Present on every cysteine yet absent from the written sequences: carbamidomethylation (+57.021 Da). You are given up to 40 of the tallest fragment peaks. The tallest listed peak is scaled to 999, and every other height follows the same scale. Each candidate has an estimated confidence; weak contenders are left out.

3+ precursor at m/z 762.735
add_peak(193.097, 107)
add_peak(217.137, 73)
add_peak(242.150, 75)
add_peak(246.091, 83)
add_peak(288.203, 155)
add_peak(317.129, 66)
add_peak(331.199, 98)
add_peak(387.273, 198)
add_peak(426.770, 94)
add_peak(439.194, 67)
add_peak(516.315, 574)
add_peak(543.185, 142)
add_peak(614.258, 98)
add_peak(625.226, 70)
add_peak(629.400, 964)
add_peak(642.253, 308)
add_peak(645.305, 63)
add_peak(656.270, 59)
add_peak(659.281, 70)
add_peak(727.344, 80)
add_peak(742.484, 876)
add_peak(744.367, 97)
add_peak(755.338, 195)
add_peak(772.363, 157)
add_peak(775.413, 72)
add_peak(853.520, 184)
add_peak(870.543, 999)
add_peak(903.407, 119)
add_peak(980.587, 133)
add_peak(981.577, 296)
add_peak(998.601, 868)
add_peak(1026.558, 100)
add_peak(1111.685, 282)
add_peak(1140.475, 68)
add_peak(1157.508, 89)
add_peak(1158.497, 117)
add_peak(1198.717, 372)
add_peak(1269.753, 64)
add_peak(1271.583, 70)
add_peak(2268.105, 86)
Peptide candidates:
1) GYD(-h2o)NQVIMNASLQQLIEVLR (0.85)
Peak assignments: y7 870.54, y5 629.40, y6 742.48, y8 998.60, y4 516.32, y10 1198.72, b6-NH3 642.25, y8-NH3 981.58, y9 1111.69, y3 387.27, b7-NH3 755.34, y7-NH3 853.52, b7 772.36, y2 288.20, b5-NH3 543.19, y8-H2O 980.59, b8 903.41, b11-NH3 1158.50, a2 193.10, a7 744.37, y7-H2O(2+) 426.77, b11-H2O 1157.51, MN internal 246.09, LQ internal 242.15, b6 659.28, b12-NH3 1271.58, D(-h2o)NQV internal 439.19, MNA internal 317.13, y11 1269.75

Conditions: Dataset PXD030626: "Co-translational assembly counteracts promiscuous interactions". The biological source of the sample is Saccharomyces cerevisiae. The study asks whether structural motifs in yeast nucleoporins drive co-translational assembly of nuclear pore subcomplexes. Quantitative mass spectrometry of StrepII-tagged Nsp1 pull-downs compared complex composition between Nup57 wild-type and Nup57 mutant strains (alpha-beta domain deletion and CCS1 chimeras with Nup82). Sample details: material: affinity pull-down eluate. The proteins underwent trypsin digestion. The data come from Orbitrap Fusion Lumos. Peaks come from MaxQuant's processed lists, in which most multiply charged fragments are given as 1+.